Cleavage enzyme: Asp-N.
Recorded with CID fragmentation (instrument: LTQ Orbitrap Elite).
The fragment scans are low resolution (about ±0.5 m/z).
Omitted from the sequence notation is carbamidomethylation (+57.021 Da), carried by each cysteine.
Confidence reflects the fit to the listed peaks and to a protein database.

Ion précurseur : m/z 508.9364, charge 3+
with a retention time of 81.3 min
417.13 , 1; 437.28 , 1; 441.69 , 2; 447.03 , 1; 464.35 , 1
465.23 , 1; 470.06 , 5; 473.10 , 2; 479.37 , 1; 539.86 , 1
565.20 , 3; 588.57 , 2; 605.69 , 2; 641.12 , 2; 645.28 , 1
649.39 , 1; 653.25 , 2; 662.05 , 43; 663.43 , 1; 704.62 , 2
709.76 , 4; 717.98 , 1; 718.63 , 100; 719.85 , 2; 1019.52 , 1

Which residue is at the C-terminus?
Alanine, A.

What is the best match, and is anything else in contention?
DEATKKLPYEFIA
Reliability: 0.99

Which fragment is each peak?
718.63 b12 2+; 662.05 b11 2+; 441.69 b11 3+; 641.12 y11 2+; 588.57 b10 2+

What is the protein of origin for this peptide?
Probable sulfite reductase [NADPH] flavoprotein component (SPCC584.01c, Q09878), residues 468 to 480.

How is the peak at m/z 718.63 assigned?
The ion b12 2+ gives the peak at m/z 718.63; it corresponds to the first 12 residues (DEATKKLPYEFI), charge 2+.

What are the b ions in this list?
b10, b11 and b12.

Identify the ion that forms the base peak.
m/z 718.63: b12 2+, the first 12 residues (DEATKKLPYEFI), charge 2+.